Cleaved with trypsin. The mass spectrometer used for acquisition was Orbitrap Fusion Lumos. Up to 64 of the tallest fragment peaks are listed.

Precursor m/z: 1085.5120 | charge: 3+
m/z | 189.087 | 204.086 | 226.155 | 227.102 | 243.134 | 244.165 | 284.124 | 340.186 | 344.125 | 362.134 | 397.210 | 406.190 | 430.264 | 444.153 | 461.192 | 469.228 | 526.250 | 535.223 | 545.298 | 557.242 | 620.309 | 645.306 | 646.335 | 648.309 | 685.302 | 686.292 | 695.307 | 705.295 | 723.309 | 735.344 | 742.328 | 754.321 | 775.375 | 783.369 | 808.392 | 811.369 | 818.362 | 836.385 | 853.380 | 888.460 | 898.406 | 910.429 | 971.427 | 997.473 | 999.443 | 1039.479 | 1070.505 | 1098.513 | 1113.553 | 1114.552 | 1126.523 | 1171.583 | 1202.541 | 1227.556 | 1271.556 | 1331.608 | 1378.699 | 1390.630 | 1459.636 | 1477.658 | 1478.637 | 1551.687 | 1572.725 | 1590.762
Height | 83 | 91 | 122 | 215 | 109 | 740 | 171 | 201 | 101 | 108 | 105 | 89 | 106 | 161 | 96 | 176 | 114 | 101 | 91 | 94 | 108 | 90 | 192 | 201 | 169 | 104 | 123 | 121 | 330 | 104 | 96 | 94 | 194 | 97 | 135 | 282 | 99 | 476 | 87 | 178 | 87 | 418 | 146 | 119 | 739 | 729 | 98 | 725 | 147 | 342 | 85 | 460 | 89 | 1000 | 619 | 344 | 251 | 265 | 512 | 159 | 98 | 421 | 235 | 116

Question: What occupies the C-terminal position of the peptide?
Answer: The residue is lysine (K).

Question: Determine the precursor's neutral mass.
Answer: 3253.514 Da, the result of (m/z minus 1.00728) times 3.

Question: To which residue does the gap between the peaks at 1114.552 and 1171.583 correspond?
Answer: Subtraction gives 57.031, which matches the residue mass of glycine (G) (57.021).

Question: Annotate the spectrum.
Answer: 244.17 y_2 +PK | 430.26 y_4 +SV | 545.30 y_5 +D | 646.34 y_6 +T | 775.38 y_7 +E | 888.46 y_8 +L | 1114.55 y_10 +PE | 1171.58 y_11 +G | 1331.61 y_12 +C(+57.02) | 1551.69 y_14 +GY | 189.09 b_2 +TS | 723.31 b_7 | 836.39 b_8 +L | 999.44 b_9 +Y | 1098.51 b_10 +V | 1227.56 b_11 +E | 1390.63 b_12 +Y | 1477.66 b_13 +S | 1590.76 b_14 +L | 226.16 y_2-18 | 1070.51 y_19-17^2 | 705.30 b_7-18 | 1459.64 b_13-18 | 1572.73 b_14-18 | 695.31 a_7 | 808.39 a_8 | 227.10 PE internal | 243.13 EL internal | 284.12 PDA internal | 340.19 PEL internal | 444.15 C(+57.02)GPE internal | 469.23 PELE internal | 535.22 PDANH internal | 648.31 PDANHL internal | 685.30 PELETD internal

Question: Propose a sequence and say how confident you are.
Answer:
  TSPDANHLYVEYSLLGYC(+57.02)GPELETDSVPK | high, 99%

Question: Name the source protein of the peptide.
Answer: RPGRIP1 C-terminal domain-containing protein (g.37648, A0A1B6FB05, Cuerna arida), residues 124 to 152 (other genes whose proteins hold it: 1).